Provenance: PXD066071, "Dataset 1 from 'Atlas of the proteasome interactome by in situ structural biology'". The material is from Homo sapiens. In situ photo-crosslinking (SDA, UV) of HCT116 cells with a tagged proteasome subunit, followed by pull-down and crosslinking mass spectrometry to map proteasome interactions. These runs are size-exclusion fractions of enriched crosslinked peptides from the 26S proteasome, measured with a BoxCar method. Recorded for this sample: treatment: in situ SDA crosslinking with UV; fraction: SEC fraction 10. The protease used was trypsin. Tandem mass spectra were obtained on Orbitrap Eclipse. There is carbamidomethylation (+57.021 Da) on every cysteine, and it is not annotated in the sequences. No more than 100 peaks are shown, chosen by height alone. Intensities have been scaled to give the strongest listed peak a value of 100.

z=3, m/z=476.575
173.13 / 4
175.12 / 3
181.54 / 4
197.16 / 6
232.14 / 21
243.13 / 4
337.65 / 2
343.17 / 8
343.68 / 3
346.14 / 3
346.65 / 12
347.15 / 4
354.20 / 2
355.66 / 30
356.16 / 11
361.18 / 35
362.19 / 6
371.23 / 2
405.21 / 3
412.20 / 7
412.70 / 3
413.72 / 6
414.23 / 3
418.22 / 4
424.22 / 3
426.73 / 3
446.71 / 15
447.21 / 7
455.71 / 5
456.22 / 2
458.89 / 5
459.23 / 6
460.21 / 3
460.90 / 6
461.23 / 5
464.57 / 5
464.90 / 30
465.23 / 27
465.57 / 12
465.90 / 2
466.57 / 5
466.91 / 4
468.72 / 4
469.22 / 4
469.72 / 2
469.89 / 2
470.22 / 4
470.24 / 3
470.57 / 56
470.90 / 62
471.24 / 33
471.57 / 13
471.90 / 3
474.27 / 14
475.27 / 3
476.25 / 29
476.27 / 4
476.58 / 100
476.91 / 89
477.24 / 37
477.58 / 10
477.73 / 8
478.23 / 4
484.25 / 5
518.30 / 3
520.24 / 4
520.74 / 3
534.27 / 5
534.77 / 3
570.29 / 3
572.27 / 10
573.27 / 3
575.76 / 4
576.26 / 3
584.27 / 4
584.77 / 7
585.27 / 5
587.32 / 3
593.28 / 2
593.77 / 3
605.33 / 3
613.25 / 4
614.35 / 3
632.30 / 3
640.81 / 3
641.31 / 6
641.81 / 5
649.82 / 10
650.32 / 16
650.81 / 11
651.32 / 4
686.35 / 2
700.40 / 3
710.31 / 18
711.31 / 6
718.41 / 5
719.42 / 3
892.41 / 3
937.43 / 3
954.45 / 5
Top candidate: KIEFSLPDLEGR with an aluminium ion in place of three protons (+23.958 Da) (unlocalised)
Match confidence: 90%
Species: Homo sapiens | Measured neutral mass: 1426.703 Da
Ion assignments: y1 at 175.12; y2 at 232.14; int. IE at 243.13; y3-H2O at 343.17; y6-H2O 2+ at 346.65; y6-H2O 2+ isotope at 347.15; b3-NH3 at 354.20; y6 2+ at 355.66; y6 2+ isotope at 356.16; y3 at 361.18; y3 isotope at 362.19; b3 at 371.23; y7 2+ at 412.20; y7 2+ isotope at 412.70; y8-H2O 2+ at 446.71; y8-H2O 2+ isotope at 447.21; y8 2+ at 455.71; y8 2+ isotope at 456.22; b8-H2O 2+ at 468.72; b8-NH3 2+ at 469.22; b8-NH3 2+ isotope at 469.72; precursor-H2O 3+ at 470.57; precursor-NH3 3+ at 470.90; precursor-NH3 3+ isotope at 471.24; precursor-NH3 3+ 2nd isotope at 471.57; precursor-NH3 3+ 3rd isotope at 471.90; y4 at 474.27; y4 isotope at 475.27; precursor 3+ at 476.58; precursor 3+ isotope at 476.91; precursor 3+ 2nd isotope at 477.24; precursor 3+ 3rd isotope at 477.58; b4 at 518.30; y9-H2O 2+ at 520.24; y9-H2O 2+ isotope at 520.74; b9 2+ at 534.27; b9 2+ isotope at 534.77; y10-H2O 2+ at 584.77; y10-H2O 2+ isotope at 585.27; b5-H2O at 587.32; y10 2+ at 593.77; b5 at 605.33; y5 at 613.25; y11-H2O 2+ at 641.31; y11-H2O 2+ isotope at 641.81; y11 2+ at 650.32; y11 2+ isotope at 650.81; y11 2+ 2nd isotope at 651.32; b6-H2O at 700.40; y6 at 710.31; y6 isotope at 711.31; b6 at 718.41; b6 isotope at 719.42; y8-H2O at 892.41; b8-NH3 at 937.43; b8 at 954.45